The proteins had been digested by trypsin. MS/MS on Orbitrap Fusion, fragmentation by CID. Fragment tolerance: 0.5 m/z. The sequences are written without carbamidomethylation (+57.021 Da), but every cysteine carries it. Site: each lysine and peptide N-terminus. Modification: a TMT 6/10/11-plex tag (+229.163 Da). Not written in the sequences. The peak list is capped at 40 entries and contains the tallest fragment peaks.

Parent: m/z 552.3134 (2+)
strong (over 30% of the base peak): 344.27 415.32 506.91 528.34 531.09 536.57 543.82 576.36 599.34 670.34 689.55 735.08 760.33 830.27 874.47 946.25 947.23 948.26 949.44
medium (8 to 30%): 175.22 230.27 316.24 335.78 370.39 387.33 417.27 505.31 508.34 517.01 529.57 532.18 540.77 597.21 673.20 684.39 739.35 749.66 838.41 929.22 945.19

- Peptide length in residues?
  The peptide is 8 residues long.

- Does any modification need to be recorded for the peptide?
  The answer is no.

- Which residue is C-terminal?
  Arginine, symbol R.

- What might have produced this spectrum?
  NALAACVR
Confidence: 0.99

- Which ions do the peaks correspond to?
  175.22 is y1; 505.31 is y4; 576.36 is y5; 689.55 is y6; 760.33 is y7; 344.27 is b1; 415.32 is b2; 528.34 is b3; 599.34 is b4; 670.34 is b5; 830.27 is b6; 417.27 is y3-NH3; 316.24 is a1; 387.33 is a2

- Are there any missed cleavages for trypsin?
  None present.

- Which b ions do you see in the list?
  b1, b2, b3, b4, b5 and b6.